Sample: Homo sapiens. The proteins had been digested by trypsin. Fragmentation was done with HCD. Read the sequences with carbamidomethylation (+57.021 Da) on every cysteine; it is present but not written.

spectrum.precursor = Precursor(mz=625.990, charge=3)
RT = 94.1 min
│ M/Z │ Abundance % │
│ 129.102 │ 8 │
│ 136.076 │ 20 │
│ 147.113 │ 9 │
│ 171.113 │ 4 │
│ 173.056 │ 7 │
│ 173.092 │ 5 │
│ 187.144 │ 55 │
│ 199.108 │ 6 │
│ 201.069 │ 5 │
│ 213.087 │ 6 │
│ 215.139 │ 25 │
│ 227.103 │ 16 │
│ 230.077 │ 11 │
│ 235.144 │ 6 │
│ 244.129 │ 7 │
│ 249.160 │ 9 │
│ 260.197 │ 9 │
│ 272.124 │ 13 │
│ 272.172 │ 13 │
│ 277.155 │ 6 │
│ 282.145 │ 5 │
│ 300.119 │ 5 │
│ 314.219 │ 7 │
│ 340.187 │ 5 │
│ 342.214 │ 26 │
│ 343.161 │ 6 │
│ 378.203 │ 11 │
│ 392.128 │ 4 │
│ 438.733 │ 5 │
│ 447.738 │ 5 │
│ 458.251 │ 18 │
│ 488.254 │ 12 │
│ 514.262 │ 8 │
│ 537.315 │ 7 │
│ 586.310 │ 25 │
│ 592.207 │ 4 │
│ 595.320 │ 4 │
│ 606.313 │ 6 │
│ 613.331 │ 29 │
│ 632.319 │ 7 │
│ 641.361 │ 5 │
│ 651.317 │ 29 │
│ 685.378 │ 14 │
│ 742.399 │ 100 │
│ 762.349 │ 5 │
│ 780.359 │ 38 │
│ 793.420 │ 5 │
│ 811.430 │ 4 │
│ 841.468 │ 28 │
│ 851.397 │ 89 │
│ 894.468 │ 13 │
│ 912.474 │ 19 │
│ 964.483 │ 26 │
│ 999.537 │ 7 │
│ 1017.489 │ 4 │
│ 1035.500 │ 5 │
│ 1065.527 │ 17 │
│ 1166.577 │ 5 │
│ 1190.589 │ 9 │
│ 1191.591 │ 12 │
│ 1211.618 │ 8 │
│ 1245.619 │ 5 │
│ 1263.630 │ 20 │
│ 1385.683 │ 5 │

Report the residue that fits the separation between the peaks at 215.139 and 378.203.
Taking the difference yields 163.064, in agreement with tyrosine (Y), residue mass 163.063.

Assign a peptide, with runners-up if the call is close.
TIYLSSPDSAVGVQWPR
Conf.: 99%

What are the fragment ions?
* 742.399 = y6
* 187.144 = a2
* 841.468 = y7
* 215.139 = b2
* 586.310 = y4
* 136.076 = imm(Y)
* 458.251 = y3
* 685.378 = y5
* 272.172 = y2
* 272.124 = internal SSP
* 1191.591 = b12
* 378.203 = b3
* 1211.618 = y11
* 999.537 = y9
* 606.313 = y11++
* 1385.683 = y13
* 300.119 = internal SPD
* 1035.500 = b10
* 1017.489 = b10-H2O

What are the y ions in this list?
y2, y3, y4, y5, y6, y7, y9, y11 and y13.

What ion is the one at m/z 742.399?
m/z 742.399: y6, the last 6 residues (GVQWPR), charge 1+.

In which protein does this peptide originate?
Inactive tyrosine-protein kinase PRAG1 (PRAG1, Q86YV5), residues 487 to 503.